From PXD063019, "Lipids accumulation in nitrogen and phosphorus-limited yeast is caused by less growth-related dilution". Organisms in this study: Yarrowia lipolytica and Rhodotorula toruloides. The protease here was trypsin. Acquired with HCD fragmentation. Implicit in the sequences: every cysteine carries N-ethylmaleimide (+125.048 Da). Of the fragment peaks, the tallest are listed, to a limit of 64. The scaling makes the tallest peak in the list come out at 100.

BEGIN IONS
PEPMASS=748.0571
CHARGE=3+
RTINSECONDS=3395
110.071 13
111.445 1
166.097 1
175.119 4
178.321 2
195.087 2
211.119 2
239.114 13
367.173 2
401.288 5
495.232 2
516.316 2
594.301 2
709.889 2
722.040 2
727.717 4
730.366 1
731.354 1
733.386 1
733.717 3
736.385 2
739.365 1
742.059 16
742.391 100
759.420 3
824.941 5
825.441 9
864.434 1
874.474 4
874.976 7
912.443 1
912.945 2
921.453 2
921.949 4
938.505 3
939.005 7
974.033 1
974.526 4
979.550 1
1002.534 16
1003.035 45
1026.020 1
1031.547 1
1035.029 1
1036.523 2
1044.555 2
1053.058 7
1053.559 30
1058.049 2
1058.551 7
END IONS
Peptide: HTGAQVMVTTGGTTLRDDILR
ID confidence: 99%
Molecular formula: C93H160N30O32S
Calculated mass: 2241.1536 Da
Bond coverage: 10 of 20
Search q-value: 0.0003
Observed mass: 2241.149 Da
Order taken from the database: G3-A4, T9-D17
Peak assignments: {"110.07": "Imm-H", "175.12": "y1", "211.12": "a2", "239.11": "b2", "367.17": "b4", "401.29": "y3", "495.23": "b5", "516.32": "y4", "594.30": "b6", "709.89": "y13++", "742.06": "prec-H2O+++", "742.39": "prec-NH3+++", "759.42": "y14++", "824.94": "y15++", "825.44": "y15++ M+1", "874.47": "y16++", "874.98": "y16++ M+1", "912.44": "b18-H2O++", "912.95": "b18-H2O++ M+1", "921.45": "b18++", "921.95": "b18++ M+1", "938.51": "y17++", "939.01": "y17++ M+1", "1002.53": "y19++", "1026.02": "b20-NH3++", "1053.06": "y20++"}